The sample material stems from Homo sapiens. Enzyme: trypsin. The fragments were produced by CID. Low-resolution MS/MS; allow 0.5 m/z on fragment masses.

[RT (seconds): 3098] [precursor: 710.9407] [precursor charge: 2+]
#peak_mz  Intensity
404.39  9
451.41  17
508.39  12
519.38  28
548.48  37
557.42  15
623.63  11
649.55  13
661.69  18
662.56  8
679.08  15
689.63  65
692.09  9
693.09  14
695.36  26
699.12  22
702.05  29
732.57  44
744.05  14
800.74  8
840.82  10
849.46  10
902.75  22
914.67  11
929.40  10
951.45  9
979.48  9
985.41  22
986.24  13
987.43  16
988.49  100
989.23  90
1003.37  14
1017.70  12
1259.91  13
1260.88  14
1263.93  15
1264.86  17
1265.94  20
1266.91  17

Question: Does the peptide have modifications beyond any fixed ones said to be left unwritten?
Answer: Affirmative: a TMTpro tag on the N-terminus and a TMTpro tag on K8.

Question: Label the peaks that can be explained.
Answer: 689.63 -> b4, 732.57 -> y4, 548.48 -> y2, 702.05 -> precursor-H2O++, 519.38 -> b2, 902.75 -> y6, 451.41 -> y1, 1017.70 -> y7, 404.39 -> b1

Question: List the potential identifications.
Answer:
#1 [TMTpro]-VDGLPSPK[TMTpro]: good

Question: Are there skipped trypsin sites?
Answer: Missed sites: 0.